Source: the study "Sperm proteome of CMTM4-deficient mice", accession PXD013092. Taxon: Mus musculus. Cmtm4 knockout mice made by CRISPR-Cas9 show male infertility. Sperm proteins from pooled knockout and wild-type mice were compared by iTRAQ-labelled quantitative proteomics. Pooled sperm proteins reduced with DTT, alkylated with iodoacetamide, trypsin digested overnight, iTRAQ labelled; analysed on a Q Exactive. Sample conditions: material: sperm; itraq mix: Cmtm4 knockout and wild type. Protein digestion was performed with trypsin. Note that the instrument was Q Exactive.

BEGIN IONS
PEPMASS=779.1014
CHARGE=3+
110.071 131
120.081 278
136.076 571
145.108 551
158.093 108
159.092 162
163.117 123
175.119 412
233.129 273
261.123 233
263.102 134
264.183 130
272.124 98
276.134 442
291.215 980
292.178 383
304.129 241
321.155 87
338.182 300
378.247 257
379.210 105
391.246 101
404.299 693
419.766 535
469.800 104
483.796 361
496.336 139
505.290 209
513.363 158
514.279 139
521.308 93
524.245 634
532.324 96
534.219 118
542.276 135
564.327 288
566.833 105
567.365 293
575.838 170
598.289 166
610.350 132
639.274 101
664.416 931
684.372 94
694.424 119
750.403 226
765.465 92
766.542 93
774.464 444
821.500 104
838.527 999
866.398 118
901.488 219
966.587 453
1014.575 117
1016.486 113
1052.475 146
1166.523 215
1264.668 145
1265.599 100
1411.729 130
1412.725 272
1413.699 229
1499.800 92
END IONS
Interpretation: (itraq4)-VIRPLDQPSSFDATPYIK(itraq4) (prob. 0.99)
Theoretical neutral mass: 2334.2827 Da | Mass error: -0.1 ppm | Matched intensity: 55% | Bonds covered: 11 of 17 | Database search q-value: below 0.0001 | Protein match: Cullin-associated NEDD8-dissociated protein 1 (Cand1, Q6ZQ38) | Location: 549-566 | Organism: Mus musculus | Residues whose order the peaks leave open: V1-R3, P4-D6, S10-D12
Peak assignments: 291.22: y1, 404.30: y2, 567.37: y3, 664.42: y4, 765.47: y5, 513.36: b3, 838.53: b6, 419.77: b6^2, 966.59: b7, 483.80: b7^2, 532.32: b8^2, 575.84: b9^2, 1499.80: b12, 750.40: b12^2, 496.34: b3-NH3, 821.50: b6-NH3, 566.83: b9-H2O^2, 610.35: b10-H2O^2, 684.37: b11-NH3^2, 233.13: internal-PY-CO, 261.12: internal-PY, 263.10: internal-FD, 272.12: internal-PSS, 534.22: internal-PSSFD, 120.08: imm F, 136.08: imm Y, 145.11: tag ion